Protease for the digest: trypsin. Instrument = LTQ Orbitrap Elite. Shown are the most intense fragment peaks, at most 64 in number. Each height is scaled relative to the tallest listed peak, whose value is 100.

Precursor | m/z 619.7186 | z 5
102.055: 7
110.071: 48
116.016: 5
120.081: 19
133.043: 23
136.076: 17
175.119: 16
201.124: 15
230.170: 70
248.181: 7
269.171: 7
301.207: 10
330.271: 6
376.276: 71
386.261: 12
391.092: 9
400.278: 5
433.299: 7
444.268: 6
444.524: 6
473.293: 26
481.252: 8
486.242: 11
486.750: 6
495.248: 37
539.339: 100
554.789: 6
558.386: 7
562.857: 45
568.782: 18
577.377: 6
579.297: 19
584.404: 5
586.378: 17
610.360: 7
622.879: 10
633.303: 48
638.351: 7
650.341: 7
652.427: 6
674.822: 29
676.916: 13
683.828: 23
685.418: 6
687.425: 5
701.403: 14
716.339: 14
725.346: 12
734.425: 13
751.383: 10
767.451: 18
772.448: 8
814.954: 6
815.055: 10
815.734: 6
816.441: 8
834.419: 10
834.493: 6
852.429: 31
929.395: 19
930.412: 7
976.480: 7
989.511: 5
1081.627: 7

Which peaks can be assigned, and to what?
539.339 [y2], 376.276 [y1], 230.170 [whole tag], 633.303 [b9++], 110.071 [imm(H)], 562.857 [y5++], 495.248 [b7++], 852.429 [b6], 674.822 [b10-H2O++], 473.293 [K[+229.1629]D internal], 133.043 [imm(C(cam))], 683.828 [b10++], 579.297 [b3], 929.395 [b14++], 120.081 [imm(F)], 767.451 [y4], 568.782 [b8++], 586.378 [DIK[+229.1629] internal], 136.076 [imm(Y)], 701.403 [DDIK[+229.1629] internal], 734.425 [y8++], 676.916 [y7++], 725.346 [b11-H2O++], 486.242 [b7-H2O++], 301.207 [b1], 834.419 [b6-H2O], 751.383 [b5], 815.055 [b17+++], 391.092 [C[+57.0215]DD internal], 102.055 [imm(E)], 650.341 [b4], 652.427 [y3]

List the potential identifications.
1. [+229.1629]-AYDATTHFETTC[+57.0215]DDIK[+229.1629]DIYK[+229.1629] (confident, 99%)

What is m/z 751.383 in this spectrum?
The identity of the m/z 751.383 peak is b5: the first 5 residues (AYDAT), charge 1+.

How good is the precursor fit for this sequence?
Since the calculated m/z is 619.7187, the error works out to -0.2 ppm.